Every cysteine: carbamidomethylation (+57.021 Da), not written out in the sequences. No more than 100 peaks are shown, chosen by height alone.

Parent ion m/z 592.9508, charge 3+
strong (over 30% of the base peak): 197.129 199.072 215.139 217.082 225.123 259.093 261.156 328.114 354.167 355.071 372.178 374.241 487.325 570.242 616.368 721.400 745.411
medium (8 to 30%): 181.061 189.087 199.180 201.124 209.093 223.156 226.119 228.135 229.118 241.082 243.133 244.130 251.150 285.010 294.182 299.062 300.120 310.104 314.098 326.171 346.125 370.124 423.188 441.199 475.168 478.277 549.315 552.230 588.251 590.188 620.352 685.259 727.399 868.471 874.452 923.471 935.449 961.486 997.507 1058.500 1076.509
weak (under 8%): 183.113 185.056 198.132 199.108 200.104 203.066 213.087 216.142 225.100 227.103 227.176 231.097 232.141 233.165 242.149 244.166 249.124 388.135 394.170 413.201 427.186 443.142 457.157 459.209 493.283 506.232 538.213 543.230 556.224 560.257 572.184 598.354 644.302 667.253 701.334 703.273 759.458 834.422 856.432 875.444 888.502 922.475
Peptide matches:
#1 EIESEIDSEEELINK, probability 99%
Modified residues: none
Molecular formula: C74H121N17O33
Calculated mass: 1775.8313 Da
Share of listed intensity explained: 61%
Bonds covered: 12 of 14
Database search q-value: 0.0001
Stretches of unproven order: E1-I2, N14-K15
Fragment matches: 261.156 is y(2) +NK, 374.241 is y(3) +I, 487.325 is y(4) +L, 244.166 is y(4)(2+), 616.368 is y(5) +E, 745.411 is y(6) +E, 874.452 is y(7) +E, 961.486 is y(8) +S, 1076.509 is y(9) +D, 243.133 is b(2) +EI, 372.178 is b(3) +E, 459.209 is b(4) +S, 588.251 is b(5) +E, 701.334 is b(6) +I, 244.130 is y(2)-NH3, 598.354 is y(5)-H2O, 727.399 is y(6)-H2O, 1058.500 is y(9)-H2O, 225.123 is b(2)-H2O, 354.167 is b(3)-H2O, 441.199 is b(4)-H2O, 570.242 is b(5)-H2O, 215.139 is a(2), 560.257 is a(5), 185.056 is int DS-H2O, 189.087 is int ES-CO, 199.072 is int ES-H2O, 199.180 is int LI-CO, 201.124 is int ID-CO, 203.066 is int DS, 217.082 is int ES, 227.176 is int LI, 228.135 is int IN, 229.118 is int ID, 231.097 is int EE-CO, 241.082 is int EE-H2O, 259.093 is int EE, 328.114 is int ESE-H2O, 346.125 is int ESE, 370.124 is int EEE-H2O, 388.135 is int EEE, 475.168 is int SEEE, 216.142 is a(2) M+1

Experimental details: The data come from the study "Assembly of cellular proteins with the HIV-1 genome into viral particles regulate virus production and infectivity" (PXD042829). Sample source (organism): Homo sapiens. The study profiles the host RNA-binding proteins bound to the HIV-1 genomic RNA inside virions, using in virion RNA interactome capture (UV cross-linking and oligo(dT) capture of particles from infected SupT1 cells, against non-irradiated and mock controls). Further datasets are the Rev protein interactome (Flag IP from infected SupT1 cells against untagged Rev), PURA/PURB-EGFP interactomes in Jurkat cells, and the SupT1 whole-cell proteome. Protease for the digest: trypsin. Recorded on Q Exactive. Where isotope peaks gave a fragment's charge, it was converted to its singly charged m/z.